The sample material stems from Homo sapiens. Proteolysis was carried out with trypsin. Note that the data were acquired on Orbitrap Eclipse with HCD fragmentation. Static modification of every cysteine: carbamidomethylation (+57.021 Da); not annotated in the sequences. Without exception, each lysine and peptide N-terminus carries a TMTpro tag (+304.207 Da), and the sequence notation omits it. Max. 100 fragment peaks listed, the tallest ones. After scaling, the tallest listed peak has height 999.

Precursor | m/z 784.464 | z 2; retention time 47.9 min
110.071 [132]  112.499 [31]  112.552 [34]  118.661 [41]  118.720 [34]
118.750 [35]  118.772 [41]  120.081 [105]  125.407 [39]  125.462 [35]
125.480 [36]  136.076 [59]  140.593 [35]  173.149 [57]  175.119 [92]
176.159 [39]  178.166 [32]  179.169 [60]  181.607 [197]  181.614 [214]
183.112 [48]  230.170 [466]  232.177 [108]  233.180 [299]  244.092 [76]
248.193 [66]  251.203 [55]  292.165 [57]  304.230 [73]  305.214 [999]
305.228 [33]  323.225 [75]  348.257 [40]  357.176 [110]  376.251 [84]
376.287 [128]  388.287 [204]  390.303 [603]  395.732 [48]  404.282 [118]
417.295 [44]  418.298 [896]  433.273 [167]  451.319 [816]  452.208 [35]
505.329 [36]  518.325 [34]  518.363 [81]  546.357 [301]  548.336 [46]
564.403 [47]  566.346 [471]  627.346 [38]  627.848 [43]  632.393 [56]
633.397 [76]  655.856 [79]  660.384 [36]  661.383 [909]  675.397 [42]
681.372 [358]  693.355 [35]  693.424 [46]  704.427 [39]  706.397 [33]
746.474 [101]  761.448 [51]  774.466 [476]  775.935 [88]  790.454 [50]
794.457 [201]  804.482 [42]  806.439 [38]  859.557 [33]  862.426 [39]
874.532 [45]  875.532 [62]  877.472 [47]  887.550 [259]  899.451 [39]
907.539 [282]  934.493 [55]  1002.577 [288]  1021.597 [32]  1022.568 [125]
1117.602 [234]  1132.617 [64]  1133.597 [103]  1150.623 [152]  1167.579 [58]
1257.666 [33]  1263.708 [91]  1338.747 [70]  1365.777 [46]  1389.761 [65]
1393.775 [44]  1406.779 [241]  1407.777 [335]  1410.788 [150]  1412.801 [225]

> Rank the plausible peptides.
  IQDLIDDK	99%

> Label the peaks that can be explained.
| m/z | ion |
|---|---|
| 305.214 | tag ion |
| 661.383 | b3 |
| 418.298 | b1 |
| 451.319 | y1 |
| 390.303 | a1 |
| 774.466 | b4 |
| 566.346 | y2 |
| 681.372 | y3 |
| 546.357 | b2 |
| 1002.577 | b6 |
| 907.539 | y5 |
| 887.550 | b5 |
| 1117.602 | b7 |
| 794.457 | y4 |
| 1150.623 | y7 |
| 1022.568 | y6 |
| 357.176 | internal QDL |
| 1133.597 | y7-NH3 |
| 746.474 | a4 |
| 518.363 | a2 |
| 244.092 | internal QD |
| 1132.617 | y7-H2O |
| 548.336 | y2-H2O |
| 859.557 | a5 |

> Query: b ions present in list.
b1, b2, b3, b4, b5, b6 and b7.